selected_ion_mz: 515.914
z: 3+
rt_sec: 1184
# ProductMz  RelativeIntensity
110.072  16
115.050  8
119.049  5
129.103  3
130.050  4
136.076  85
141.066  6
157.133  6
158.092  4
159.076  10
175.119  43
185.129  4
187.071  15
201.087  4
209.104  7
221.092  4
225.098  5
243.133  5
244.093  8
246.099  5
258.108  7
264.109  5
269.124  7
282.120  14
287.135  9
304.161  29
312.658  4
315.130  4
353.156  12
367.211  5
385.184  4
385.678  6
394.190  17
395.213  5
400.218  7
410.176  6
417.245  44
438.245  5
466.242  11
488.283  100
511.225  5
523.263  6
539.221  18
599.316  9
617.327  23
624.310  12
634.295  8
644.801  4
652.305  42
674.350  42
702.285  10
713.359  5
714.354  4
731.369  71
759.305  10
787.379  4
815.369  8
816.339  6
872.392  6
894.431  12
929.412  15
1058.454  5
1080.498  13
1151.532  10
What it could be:
#1 IGSHAGEYGGEALER (confidence 99%)
PTMs: none
Molecular formula: C65H100N20O24
Theoretical neutral mass: 1544.7219 Da
Explained intensity: 86%
Bond coverage: 12 of 14
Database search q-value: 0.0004
Precursor neutral mass: 1544.720 Da
Peak assignments: 110.072 Imm-H, 115.050 int(GG), 136.076 Imm-Y, 157.133 int(AL-CO), 158.092 y(1)-NH3, 159.076 int(GE-CO), 175.119 y(1), 185.129 int(AL), 187.071 int(GE), 201.087 int(EA), 209.104 int(HA), 221.092 int(YG), 225.098 int(SH), 243.133 int(LE), 244.093 int(GGE), 258.108 int(AGE), 264.109 int(GSH-H2O), 282.120 int(GSH), 287.135 y(2)-NH3, 304.161 y(2), 315.130 int(GGEA), 353.156 int(GSHA), 400.218 y(3)-NH3, 417.245 y(3), 438.245 a(5), 466.242 b(5), 488.283 y(4), 523.263 b(6), 599.316 y(5)-H2O, 617.327 y(5), 624.310 a(7), 634.295 b(7)-H2O, 644.801 y(12)^2+, 652.305 b(7), 674.350 y(6), 713.359 y(7)-H2O, 731.369 y(7), 787.379 a(8), 815.369 b(8), 872.392 b(9), 894.431 y(8), 929.412 b(10), 1058.454 b(11), 1080.498 y(10), 1151.532 y(11)

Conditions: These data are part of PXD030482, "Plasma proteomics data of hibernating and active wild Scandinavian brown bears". organism=Ursus arctos arctos. The sample: material: blood plasma (EDTA); extract: 50K MWCO filter permeate. Protein digestion was performed with trypsin. The peptide ions were fragmented by HCD; the mass spectrometer was Q Exactive HF.